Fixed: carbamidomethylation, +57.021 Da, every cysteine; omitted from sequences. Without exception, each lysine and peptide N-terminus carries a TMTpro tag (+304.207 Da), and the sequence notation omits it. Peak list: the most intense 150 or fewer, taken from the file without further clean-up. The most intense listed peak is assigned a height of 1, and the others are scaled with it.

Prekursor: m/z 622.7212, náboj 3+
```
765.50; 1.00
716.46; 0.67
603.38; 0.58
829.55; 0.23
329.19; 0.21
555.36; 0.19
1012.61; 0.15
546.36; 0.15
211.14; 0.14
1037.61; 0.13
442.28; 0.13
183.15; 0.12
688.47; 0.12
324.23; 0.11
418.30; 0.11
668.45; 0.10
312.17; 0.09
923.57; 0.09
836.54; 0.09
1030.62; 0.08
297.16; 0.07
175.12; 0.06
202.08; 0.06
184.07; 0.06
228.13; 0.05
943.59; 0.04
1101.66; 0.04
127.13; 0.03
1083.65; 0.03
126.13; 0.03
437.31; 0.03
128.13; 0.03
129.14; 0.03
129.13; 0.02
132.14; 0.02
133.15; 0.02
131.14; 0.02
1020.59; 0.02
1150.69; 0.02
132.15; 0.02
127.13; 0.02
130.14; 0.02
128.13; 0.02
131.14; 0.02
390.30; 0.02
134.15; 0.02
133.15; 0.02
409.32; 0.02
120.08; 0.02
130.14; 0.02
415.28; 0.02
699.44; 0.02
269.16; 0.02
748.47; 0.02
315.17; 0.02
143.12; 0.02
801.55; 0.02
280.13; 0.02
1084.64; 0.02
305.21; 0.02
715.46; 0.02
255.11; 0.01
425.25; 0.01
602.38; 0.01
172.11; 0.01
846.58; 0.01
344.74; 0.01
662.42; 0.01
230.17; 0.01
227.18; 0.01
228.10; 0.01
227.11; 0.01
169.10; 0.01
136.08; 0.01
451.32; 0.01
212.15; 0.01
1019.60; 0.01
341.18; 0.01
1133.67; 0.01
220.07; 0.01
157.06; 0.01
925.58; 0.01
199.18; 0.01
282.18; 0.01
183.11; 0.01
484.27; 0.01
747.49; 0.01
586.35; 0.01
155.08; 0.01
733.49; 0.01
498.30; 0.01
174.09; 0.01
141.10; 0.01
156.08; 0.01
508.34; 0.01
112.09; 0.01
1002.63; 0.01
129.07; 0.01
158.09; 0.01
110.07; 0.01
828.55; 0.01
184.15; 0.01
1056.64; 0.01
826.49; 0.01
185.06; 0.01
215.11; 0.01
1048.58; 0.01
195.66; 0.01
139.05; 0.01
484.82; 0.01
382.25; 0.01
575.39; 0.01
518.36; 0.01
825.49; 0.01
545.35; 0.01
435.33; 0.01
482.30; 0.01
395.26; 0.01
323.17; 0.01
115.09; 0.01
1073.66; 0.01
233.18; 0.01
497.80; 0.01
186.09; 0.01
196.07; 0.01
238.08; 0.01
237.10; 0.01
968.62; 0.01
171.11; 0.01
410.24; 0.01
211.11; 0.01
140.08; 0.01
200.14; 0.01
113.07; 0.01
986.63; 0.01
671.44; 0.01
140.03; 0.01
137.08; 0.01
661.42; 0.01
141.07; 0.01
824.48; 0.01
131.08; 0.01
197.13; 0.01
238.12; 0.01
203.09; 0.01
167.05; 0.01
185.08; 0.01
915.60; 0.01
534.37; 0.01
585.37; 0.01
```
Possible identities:
* LQGLLNSAPLLLPGR [0.60]
* LQGILNSAPLLLPGR [0.35]
These differ only by I and L, which have the same mass.
Annotation (best match):
- y7, 765.50
- b4, 716.46
- b3, 603.38
- b5, 829.55
- y3, 329.19
- y5, 555.36
- b7-H2O, 1012.61
- b2, 546.36
- int PL, 211.14
- y10, 1037.61
- y4, 442.28
- int PL-CO, 183.15
- a4, 688.47
- int PLL, 324.23
- b1, 418.30
- y6, 668.45
- y3-NH3, 312.17
- y9, 923.57
- y8, 836.54
- b7, 1030.62
- int LNS-H2O, 297.16
- y1, 175.12
- int NS, 202.08
- int NS-H2O, 184.07
- int LN, 228.13
- b6, 943.59
- b8, 1101.66
- reporter, 127.13
- b8-H2O, 1083.65
- reporter, 126.13
- int PLLL, 437.31
- reporter, 128.13
- reporter, 129.14
- reporter, 129.13
- reporter, 132.14
- reporter, 133.15
- reporter, 131.14
- y10-NH3, 1020.59
- y11, 1150.69
- reporter, 132.15
- reporter, 127.13
- reporter, 130.14
- reporter, 128.13
- reporter, 131.14
- a1, 390.30
- reporter, 134.15
- reporter, 133.15
- reporter, 130.14
- b4-NH3, 699.44
- y7-NH3, 748.47
- int LNS, 315.17
- int GL-CO, 143.12
- a5, 801.55
- tag ion, 305.21
- y4-NH3, 425.25
- int LL, 227.18
- int AP, 169.10
- int PL isotope, 212.15
- y10-H2O, 1019.60
- y11-NH3, 1133.67
- b6-H2O, 925.58
- int LL-CO, 199.18
- int APL, 282.18
- b3-NH3, 586.35
- int PG, 155.08
- int NS-CO, 174.09
- int AP-CO, 141.10
- Imm-R-NH3, 112.09
- a7, 1002.63
- y1-NH3, 158.09
- int PL-CO isotope, 184.15
- y2-NH3, 215.11
- a3, 575.39
- a2, 518.36
- int APLL, 395.26
- a8, 1073.66
- int QG, 186.09
- int GL, 171.11
- int LN-CO, 200.14
- int NS isotope, 203.09
- int NS-H2O isotope, 185.08
- a6, 915.60
- int PLLLP, 534.37
- b3-H2O, 585.37

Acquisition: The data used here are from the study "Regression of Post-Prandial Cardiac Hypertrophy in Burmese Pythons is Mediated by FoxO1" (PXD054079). Sample: Python bivittatus. Digestion was done with trypsin. The measurements were made on Q Exactive HF-X. Fragment m/z values are singly charged equivalents where a charge could be assigned, and as recorded otherwise.